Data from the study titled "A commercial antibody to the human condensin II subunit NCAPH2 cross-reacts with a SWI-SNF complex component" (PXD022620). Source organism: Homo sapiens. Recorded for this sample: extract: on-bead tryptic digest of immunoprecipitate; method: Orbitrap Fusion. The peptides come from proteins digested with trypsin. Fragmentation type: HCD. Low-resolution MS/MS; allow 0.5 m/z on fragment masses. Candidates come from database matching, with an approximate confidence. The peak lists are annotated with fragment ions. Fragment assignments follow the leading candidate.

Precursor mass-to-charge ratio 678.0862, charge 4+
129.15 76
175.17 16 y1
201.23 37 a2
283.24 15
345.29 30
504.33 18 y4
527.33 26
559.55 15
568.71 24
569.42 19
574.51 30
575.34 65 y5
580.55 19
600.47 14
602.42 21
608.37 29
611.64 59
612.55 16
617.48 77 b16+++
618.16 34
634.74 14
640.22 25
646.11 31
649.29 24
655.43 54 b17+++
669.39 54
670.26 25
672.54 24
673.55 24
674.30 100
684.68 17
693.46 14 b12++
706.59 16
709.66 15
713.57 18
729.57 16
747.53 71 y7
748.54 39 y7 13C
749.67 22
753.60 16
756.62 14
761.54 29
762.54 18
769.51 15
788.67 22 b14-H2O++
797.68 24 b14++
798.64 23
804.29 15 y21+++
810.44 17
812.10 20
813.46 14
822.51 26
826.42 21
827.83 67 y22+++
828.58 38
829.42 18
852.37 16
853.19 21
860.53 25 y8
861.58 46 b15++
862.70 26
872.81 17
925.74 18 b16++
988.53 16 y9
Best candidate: EVAEKQEATRQDHAQQLATAAEER - very high, 99%
Modified residues: none
Molecular formula: C110H181N37O43
Calculated mass: 2708.3114 Da
Share of listed intensity explained: 34%
Backbone bonds with an ion: 10 of 23
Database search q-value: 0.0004
From protein: Nuclear mitotic apparatus protein 1 (NUMA1, Q14980)
Residues: 569-592
Taxon: Homo sapiens
Precursor neutral mass: 2708.316 Da